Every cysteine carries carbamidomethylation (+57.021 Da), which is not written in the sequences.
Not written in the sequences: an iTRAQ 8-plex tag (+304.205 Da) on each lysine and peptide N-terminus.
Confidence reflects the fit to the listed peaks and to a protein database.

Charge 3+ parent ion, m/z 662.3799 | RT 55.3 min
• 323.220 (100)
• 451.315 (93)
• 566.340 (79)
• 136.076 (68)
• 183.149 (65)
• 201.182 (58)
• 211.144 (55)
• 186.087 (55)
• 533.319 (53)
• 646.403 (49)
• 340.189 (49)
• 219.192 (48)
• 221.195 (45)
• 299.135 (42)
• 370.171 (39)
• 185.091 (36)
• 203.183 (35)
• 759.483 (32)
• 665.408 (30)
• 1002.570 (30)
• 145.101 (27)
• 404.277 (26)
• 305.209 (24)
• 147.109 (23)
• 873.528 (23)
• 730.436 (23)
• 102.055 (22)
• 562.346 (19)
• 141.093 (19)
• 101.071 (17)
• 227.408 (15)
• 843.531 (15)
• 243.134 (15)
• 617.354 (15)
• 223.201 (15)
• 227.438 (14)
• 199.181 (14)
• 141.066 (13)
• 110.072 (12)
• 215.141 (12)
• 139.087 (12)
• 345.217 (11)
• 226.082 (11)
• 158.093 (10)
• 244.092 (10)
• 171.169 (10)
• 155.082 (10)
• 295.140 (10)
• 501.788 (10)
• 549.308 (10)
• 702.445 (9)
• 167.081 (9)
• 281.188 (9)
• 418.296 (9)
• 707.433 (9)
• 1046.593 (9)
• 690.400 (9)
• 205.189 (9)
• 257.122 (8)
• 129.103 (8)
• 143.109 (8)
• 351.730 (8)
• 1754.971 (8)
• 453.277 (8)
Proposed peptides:
- VEILNELYQQK | good
Residues whose order the peaks leave open: L7-Y8
Explained peaks: 451.32 y1 +K; 707.43 y3 +QQ; 404.28 b1 +V; 533.32 b2 +E; 646.40 b3 +I; 759.48 b4 +L; 873.53 b5 +N; 1002.57 b6 +E; 562.35 y2-NH3; 690.40 y3-NH3; 101.07 immonium Q; 102.06 immonium E; 136.08 immonium Y; 305.21 intact tag

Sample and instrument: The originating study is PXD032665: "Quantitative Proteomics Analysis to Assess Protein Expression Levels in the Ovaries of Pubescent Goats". Taxon: Capra hircus. Experimental condition: strain: Anhui white goat; material: ovary; itraq mix: prepubertal and pubertal ovaries. Digestion protease: trypsin. Mass spectrometer: Q Exactive HF.